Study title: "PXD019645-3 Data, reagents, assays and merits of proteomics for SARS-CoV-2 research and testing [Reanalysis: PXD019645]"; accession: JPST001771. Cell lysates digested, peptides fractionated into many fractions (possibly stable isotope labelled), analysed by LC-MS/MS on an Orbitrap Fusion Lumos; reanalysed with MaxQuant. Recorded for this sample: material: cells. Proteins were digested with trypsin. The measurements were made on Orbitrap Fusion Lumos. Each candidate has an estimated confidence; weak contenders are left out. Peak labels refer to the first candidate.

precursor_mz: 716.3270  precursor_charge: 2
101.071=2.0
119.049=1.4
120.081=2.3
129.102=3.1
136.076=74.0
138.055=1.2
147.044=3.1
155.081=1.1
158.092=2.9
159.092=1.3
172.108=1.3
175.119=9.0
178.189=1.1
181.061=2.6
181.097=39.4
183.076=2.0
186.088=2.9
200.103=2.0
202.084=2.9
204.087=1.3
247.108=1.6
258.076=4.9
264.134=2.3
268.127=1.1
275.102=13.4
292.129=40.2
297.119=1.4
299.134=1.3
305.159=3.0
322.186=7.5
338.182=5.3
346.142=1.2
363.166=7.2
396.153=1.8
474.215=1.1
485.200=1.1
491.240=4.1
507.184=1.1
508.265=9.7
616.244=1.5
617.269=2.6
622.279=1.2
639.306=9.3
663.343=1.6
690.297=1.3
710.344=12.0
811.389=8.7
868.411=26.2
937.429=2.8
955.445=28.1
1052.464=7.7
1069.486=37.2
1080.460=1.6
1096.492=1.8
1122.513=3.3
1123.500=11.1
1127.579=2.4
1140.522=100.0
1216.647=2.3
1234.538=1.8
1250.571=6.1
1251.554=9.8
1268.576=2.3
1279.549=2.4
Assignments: 175.119 [y1] | 322.186 [y2] | 508.265 [y3] | 639.306 [y4] | 710.344 [y5] | 811.389 [y6] | 868.411 [y7] | 955.445 [y8] | 1069.486 [y9] | 1140.522 [y10] | 1268.576 [y11] | 292.129 [b2] | 363.166 [b3] | 158.092 [y1-NH3] | 305.159 [y2-NH3] | 491.240 [y3-NH3] | 622.279 [y4-NH3] | 937.429 [y8-H2O] | 1052.464 [y9-NH3] | 1122.513 [y10-H2O] | 1123.500 [y10-NH3] | 1250.571 [y11-H2O] | 1251.554 [y11-NH3] | 275.102 [b2-NH3] | 346.142 [b3-NH3] | 264.134 [a2] | 172.108 [int QA-CO] | 186.088 [int AN] | 200.103 [int QA] | 101.071 [imm(Q)] | 120.081 [imm(F)] | 136.076 [imm(Y)] | 159.092 [imm(W)]
Peptide: YQANSGTAMWFR
How sure: firm
Modified residues: none | Mass error: -0.5 ppm | Explained intensity: 82% | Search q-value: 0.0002 | Order not shown by the fragments: none